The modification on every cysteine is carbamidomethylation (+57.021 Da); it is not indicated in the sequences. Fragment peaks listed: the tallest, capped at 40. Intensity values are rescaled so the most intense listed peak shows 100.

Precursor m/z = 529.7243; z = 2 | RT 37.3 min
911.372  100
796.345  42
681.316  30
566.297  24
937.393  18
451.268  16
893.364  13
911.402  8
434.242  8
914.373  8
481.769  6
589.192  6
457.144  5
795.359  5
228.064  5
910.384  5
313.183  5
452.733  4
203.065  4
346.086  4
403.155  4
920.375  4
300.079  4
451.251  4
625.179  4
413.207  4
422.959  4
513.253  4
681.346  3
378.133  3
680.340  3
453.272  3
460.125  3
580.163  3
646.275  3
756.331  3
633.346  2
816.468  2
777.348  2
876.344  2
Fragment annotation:
y3: 451.268
y4: 566.297
y5: 681.316
y6: 796.345
y7: 911.372
b3: 378.133
y3-NH3: 434.242
y7-H2O: 893.364
int. DDN[Deamidated]: 346.086
Best candidate: FDDN[Deamidated]DYLR [very strong]
Theoretical neutral mass: 1057.4353 Da | Precursor mass error: -1.1 ppm | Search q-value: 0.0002 | Measured neutral mass: 1057.434 Da

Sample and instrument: The sample was sourced from Flavobacterium johnsoniae. The sample: medium: CYE medium. The peptides result from digestion with trypsin. These spectra were measured on timsTOF Pro.